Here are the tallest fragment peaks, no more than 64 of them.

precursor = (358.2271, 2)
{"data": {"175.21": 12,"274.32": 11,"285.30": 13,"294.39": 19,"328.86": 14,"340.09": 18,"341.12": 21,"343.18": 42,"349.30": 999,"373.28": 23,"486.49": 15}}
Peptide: AGTLVVR
How sure: 0.99
Mods: none
Formula: C31H58N10O9
Theoretical neutral mass: 714.4388 Da
Precursor error: +1.1 ppm
Share of listed intensity explained: 90%
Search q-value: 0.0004
Precursor neutral mass: 714.440 Da
Labelled peaks: p-H2O^2+ (349.30), b4 (343.18), y3 (373.28)

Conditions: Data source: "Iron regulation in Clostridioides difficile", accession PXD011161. Taxonomy: Clostridioides difficile 050-P50-2011. The sample: material: cells (cytoplasmic proteome); genotype: wild type; treatment: high iron; dose: 15 µM iron; time: exponential growth phase; medium: Clostridium difficile minimal medium (CDMM). Protease for the digest: trypsin. Measured on LTQ Orbitrap Elite (CID). Low-resolution MS/MS; allow 0.5 m/z on fragment masses.